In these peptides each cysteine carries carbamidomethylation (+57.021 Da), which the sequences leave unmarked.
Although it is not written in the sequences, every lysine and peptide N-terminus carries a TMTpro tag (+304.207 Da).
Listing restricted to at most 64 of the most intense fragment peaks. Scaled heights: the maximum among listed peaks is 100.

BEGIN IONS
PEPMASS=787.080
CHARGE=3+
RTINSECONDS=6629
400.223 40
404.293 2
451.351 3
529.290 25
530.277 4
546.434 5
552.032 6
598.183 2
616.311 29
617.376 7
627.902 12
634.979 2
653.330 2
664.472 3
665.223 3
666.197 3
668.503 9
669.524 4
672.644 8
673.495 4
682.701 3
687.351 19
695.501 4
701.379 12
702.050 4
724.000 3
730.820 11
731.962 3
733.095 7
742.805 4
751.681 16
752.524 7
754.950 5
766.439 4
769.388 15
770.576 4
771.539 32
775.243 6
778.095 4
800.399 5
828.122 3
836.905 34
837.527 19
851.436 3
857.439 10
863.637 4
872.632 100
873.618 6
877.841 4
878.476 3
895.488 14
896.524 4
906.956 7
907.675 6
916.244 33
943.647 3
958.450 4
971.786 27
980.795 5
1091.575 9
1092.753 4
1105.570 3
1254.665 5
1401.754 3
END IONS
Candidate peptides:
1) VFSQEPVYFTGLASEPGAR - 0.99
Modified residues: only the fixed ones
Formula: C102[13C]7H164N24[15N]2O32
Backbone bonds with an ion: 12 of 18
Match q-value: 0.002
Protein's organism: Rattus norvegicus
Precursor neutral mass: 2358.218 Da
Peptide ends: one end was not made by the enzyme
Residues the ladder does not order: F2-Q4, P6-V7, P16-R19
Fragment annotation: 400.22: y4, 404.29: b1, 529.29: y5, 616.31: y6, 687.35: y7, 766.44: b4, 800.40: y8, 857.44: y9, 878.48: b5-NH3, 895.49: b5, 1091.58: b7, 1105.57: y11, 1254.67: b8, 1401.75: b9

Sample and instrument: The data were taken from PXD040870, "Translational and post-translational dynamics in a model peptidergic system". This sample is of Rattus norvegicus origin. Sample conditions: strain: Sprague Dawley; material: supraoptic nucleus (neuronal cell bodies); group: treatments mixed within TMT plex: control and 48 h water deprivation; fraction: 13. Protease used: trypsin. Spectra were recorded on Orbitrap Fusion Lumos using CID fragmentation.